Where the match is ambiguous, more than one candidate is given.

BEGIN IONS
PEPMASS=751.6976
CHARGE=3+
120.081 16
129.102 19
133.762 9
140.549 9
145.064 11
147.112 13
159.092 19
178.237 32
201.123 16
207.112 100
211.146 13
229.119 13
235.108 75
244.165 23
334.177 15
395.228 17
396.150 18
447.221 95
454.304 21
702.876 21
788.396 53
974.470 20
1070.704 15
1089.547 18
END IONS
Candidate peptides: {"SFVESGGTVLSTNWNQVGQDK": 0.90}
Molecular formula: C97H149N27O35
Backbone bonds with an ion: 6 of 20
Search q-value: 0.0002
Protein: Protein SGT1 homolog (LOC113502479, A0A7E5WGP1)
Protein positions: 179-199
Protein's organism: Trichoplusia ni
Precursor neutral mass: 2252.071 Da
Peak assignments:
- 147.112: y1
- 447.221: y4
- 788.396: y7
- 974.470: y8
- 235.108: b2
- 334.177: b3
- 129.102: y1-H2O
- 207.112: a2
- 201.123: int(TV)
- 229.119: int(VE)
- 120.081: imm F
- 159.092: imm W

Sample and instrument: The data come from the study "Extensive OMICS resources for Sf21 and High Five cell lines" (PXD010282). Species listed for the study: Spodoptera frugiperda and Trichoplusia ni. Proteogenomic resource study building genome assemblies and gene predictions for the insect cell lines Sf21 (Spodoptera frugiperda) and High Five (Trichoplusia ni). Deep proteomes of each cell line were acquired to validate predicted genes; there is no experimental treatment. Sample details: strain: High Five; material: cells; extract: tryptic peptides, high pH reversed-phase prefractionated; method: MaxQuant Andromeda peak list, HCD FTMS. The enzyme used for digestion was trypsin. Peaks come from MaxQuant's processed lists, in which most multiply charged fragments are given as 1+.